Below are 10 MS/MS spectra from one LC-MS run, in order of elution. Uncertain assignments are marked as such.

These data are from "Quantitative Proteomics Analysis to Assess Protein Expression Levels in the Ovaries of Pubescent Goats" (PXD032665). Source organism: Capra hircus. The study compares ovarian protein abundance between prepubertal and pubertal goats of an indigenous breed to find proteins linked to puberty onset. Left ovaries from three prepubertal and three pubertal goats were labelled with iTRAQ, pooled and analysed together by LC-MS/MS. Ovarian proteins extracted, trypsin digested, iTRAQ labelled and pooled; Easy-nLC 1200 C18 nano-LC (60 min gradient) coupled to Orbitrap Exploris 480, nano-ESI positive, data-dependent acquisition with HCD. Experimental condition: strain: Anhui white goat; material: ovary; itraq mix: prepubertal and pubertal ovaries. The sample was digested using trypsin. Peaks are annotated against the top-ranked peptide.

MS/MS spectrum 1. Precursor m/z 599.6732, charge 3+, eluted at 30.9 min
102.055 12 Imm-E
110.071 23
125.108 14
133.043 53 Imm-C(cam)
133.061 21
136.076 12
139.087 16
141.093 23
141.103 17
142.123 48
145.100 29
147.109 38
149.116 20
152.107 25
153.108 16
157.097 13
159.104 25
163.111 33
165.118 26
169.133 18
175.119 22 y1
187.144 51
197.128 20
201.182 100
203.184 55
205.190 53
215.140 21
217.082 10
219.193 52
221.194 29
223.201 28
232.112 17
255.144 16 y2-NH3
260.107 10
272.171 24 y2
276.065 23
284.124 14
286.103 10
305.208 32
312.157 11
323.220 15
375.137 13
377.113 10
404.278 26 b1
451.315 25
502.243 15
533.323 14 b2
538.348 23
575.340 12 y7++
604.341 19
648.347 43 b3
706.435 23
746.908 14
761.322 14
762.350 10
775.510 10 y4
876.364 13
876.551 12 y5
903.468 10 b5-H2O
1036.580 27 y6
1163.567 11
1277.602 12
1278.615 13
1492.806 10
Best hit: (itraq8)-VEDIC(cam)TAK(itraq8)PR
Est. probability: 90%
Elemental formula: C63[13C]14H133N21[15N]2O23S
From protein: Antithrombin-III (SERPINC1, A0A452E4U5)
Taxon: Capra hircus
Observed mass: 1795.998 Da

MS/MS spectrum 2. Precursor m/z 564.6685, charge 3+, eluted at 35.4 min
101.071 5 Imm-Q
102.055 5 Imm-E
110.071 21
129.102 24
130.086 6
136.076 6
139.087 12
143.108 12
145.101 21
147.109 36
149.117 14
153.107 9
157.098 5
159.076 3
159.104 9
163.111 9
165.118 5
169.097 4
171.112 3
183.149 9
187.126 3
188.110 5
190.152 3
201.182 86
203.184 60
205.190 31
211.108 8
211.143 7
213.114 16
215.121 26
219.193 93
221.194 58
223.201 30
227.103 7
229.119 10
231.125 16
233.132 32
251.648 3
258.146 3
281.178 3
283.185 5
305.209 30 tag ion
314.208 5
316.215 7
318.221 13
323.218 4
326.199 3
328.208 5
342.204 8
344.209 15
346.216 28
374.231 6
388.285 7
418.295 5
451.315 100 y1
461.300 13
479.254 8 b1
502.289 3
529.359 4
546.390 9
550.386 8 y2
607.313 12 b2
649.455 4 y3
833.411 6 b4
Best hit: (itraq8)-C(pam)QPEPLVVK(itraq8)
Est. probability: 40%
Not ruled out: other (60%)
Observed mass: 1690.984 Da

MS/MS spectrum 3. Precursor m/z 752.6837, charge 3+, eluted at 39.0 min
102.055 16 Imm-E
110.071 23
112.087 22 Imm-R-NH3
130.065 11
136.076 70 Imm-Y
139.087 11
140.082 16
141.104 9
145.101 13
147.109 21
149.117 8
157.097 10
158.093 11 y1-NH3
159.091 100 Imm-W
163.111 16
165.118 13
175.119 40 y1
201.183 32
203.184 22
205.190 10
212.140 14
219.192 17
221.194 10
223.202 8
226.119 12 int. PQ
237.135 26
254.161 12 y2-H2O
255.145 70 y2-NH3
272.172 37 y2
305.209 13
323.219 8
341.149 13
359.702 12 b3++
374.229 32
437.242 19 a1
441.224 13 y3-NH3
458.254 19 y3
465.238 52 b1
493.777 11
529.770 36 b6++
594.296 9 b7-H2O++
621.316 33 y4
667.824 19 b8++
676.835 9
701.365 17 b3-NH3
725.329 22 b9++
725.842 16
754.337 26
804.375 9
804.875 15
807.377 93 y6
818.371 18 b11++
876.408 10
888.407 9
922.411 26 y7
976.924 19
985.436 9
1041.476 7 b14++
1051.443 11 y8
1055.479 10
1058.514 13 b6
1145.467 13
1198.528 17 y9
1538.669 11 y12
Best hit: (itraq8)-C(cam)PRPQDFEN(deam)GEYWPR
Est. probability: 99%
Elemental formula: C93[13C]7H142N27[15N]O30S
Observed mass: 2255.029 Da

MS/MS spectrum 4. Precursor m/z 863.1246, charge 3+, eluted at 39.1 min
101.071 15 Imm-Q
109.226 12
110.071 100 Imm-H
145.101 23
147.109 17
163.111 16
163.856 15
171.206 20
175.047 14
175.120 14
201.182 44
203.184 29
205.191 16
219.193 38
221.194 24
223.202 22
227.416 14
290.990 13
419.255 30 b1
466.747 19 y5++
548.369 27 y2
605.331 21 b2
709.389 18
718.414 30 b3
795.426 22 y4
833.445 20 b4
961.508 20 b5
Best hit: (itraq8)-NWLDQQQNIPIHSC(cam)PK(itraq8) selected as M+1
Est. probability: 80%
Not ruled out: (itraq8)-NWLDQQQN(deam)IPIHSC(cam)PK(itraq8) (15%)
The extra dalton could be deamidation or an isotope peak.
Observed mass: 2586.352 Da (M+1 peak)

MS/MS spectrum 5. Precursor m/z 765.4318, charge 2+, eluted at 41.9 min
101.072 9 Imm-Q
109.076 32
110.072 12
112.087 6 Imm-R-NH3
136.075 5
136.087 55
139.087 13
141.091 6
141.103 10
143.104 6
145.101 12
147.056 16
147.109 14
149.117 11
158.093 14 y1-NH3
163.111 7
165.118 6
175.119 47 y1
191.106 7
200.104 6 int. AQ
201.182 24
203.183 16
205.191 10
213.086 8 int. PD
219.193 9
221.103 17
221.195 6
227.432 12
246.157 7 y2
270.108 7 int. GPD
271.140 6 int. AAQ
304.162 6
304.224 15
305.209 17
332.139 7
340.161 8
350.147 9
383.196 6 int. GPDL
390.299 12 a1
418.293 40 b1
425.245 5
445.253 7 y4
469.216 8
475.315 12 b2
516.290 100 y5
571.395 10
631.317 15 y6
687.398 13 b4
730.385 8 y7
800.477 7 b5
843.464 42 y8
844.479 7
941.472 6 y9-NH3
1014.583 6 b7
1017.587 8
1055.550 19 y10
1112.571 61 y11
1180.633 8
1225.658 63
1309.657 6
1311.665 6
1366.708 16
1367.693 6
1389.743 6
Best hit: (itraq8)-LGPDLVDAAQAR
Est. probability: 99%
Elemental formula: C59[13C]7H112N19[15N]O21
Observed mass: 1528.849 Da

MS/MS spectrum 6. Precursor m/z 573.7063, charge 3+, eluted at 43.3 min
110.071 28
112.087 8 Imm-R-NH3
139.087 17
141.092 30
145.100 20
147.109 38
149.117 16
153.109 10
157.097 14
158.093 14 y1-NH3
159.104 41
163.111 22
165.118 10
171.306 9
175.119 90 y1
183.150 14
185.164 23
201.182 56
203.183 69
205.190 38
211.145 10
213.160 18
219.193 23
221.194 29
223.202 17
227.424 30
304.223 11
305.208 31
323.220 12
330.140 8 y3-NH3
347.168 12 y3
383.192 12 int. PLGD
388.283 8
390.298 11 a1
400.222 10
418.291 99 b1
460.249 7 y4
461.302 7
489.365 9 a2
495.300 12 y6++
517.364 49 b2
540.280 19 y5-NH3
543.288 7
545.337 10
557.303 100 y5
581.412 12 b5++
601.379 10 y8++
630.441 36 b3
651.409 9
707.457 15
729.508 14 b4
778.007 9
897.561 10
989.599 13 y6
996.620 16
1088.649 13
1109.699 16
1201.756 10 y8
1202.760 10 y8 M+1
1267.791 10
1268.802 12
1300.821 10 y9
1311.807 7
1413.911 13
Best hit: (itraq8)-LVLVK(itraq8)PLGDR selected as M+1
Est. probability: 99%
Elemental formula: C65[13C]14H140N20[15N]2O19
From protein: Transcription activation suppressor (TASOR, A0A452F7L9)
Taxon: Capra hircus
Observed mass: 1718.097 Da (M+1 peak)

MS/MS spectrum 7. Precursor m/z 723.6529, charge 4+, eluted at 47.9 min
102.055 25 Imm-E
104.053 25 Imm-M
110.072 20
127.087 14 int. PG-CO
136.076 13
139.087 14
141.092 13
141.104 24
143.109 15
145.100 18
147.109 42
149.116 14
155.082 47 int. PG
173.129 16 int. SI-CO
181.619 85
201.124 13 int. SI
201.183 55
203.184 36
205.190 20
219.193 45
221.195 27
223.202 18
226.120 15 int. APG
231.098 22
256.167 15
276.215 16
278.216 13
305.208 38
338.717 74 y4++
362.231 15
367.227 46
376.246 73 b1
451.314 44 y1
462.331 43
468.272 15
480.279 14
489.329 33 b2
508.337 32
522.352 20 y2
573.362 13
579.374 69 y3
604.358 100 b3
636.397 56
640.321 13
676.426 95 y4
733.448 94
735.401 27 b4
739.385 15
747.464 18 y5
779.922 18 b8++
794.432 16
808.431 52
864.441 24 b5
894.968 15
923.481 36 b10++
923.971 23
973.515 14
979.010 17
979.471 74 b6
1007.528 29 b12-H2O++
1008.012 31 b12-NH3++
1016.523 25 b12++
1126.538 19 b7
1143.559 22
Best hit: (itraq8)-ALDMEDFK(itraq8)TE(cam)VSIAPGAK(itraq8)
Est. probability: 65%
Not ruled out: other (35%)
Observed mass: 2890.582 Da

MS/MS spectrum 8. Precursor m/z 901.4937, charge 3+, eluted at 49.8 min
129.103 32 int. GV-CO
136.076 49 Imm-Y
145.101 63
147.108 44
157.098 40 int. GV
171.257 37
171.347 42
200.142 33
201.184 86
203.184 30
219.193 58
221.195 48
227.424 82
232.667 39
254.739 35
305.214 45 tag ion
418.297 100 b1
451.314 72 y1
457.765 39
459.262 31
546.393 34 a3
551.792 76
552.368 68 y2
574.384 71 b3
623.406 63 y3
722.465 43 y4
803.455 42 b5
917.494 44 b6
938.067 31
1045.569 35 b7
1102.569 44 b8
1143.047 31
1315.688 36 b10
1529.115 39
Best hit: (itraq8)-LGVNN(deam)NQGVNIFNYQVATK(itraq8)
Est. probability: 70%
Not ruled out: (itraq8)-LGVN(deam)NNQGVNIFNYQVATK(itraq8) (30%)
The fragments leave the site open.
Observed mass: 2701.459 Da

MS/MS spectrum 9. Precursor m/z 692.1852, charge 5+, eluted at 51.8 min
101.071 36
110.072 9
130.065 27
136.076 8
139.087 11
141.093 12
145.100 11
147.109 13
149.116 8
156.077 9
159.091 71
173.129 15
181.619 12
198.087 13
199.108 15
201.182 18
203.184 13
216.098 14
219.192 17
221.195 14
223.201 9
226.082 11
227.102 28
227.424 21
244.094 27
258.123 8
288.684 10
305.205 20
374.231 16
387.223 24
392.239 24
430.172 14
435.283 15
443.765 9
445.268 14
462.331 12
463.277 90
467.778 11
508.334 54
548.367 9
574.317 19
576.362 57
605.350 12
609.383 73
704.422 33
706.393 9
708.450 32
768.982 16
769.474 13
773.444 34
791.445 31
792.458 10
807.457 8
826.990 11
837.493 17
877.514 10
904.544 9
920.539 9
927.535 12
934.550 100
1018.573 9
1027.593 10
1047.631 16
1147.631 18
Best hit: unknown
Observed mass: 3455.890 Da

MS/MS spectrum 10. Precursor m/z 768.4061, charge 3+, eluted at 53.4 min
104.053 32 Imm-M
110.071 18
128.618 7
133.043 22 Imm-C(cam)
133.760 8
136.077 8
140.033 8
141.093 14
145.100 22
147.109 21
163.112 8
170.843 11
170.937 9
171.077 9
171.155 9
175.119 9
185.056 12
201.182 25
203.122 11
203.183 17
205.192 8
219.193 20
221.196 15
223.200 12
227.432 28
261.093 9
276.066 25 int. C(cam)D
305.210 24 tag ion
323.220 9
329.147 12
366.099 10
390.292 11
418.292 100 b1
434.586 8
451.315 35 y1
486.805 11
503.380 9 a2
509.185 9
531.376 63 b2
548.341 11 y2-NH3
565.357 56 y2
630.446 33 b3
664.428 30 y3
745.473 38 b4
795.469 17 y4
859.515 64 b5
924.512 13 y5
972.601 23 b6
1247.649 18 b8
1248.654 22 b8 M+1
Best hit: (itraq8)-ILVDNLC(cam)DMEMVNK(itraq8) selected as M+1
Est. probability: 99%
Elemental formula: C84[13C]14H168N24[15N]2O30S3
Observed mass: 2302.196 Da (M+1 peak)